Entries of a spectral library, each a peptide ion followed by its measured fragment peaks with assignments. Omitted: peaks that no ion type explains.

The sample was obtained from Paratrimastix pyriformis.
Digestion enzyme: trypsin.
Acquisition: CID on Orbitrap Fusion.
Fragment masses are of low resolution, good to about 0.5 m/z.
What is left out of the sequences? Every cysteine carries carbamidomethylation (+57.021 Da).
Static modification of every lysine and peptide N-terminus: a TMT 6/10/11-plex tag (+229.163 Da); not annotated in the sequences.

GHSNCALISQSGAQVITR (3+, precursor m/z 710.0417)
276.18 10 y2
389.35 11 y3
390.33 4 y3+i
393.35 8 b5^2
428.90 41 b6^2
485.47 100 b7^2
488.33 13 y4
489.41 3 y4+i
523.88 4 y10^2
541.98 69 b8^2
571.48 5 y11-18^2
576.23 12 b9-18^2
580.58 6 y11^2
585.50 32 b9^2
616.40 10 y5
617.45 4 y5+i
649.60 36 b10^2
684.06 22 b11-18^2
687.43 11 y6
688.39 4 y6+i
693.01 70 b11^2
744.43 41 y7
745.42 18 y7+i
821.30 26 b14^2
831.44 36 y8
832.49 17 y8+i
856.52 5 b6
870.83 34 b15^2
926.94 12 b16^2
959.59 16 y9
960.65 9 y9+i
977.97 21 b17^2
1028.63 4 y10-18
1029.56 6 y10-17
1030.66 4 y10-17+i
1046.62 34 y10
1047.67 29 y10+i
1082.63 7 b8
1142.66 3 y11-17
1159.79 9 y11
Chance of being right: 0.99

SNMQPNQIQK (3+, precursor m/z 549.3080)
252.77 4 y2^2
309.30 6 y3^2
373.37 5 y4^2
376.32 23 y1
431.25 4 b2
451.27 3 b6^2
470.28 24 y6-17^2 or y6-18^2
478.89 66 y6^2
486.34 3 y2-18
504.40 89 y2
505.39 9 y2+i
515.32 64 b7^2
562.31 4 b3
571.85 100 b8^2
617.34 23 y3
618.52 3 y3+i
690.48 76 b4
901.53 5 b6
1029.57 9 b7
1142.64 2 b8
Chance of being right: 0.99

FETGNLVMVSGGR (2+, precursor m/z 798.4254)
376.33 56 y4
506.25 53 b2
606.29 15 y6
705.53 16 y7
778.31 34 b5
779.22 17 b5+i
789.63 100 precursor-18^2
818.58 61 y8
891.47 32 b6
932.64 15 y9
989.46 21 y10
990.62 44 b7
1090.70 51 y11
1121.78 33 b8
1219.68 39 y12
1307.70 12 b10
Chance of being right: 0.99

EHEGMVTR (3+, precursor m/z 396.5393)
175.19 6 y1
248.82 52 b2^2
253.83 4 y4^2
276.27 47 y2
313.27 100 b3^2
341.67 87 b4^2
346.79 3 y6^2
359.23 20 b1
360.27 3 b1+i
375.27 54 y3
376.26 8 y3+i
390.71 82 precursor-18^3
407.35 13 b5^2
415.27 3 y7^2
456.79 7 b6^2
468.25 7 a2
496.28 97 b2
497.36 11 b2+i
506.29 24 y4
563.29 93 y5
564.29 18 y5+i
682.26 3 b4
Chance of being right: 0.99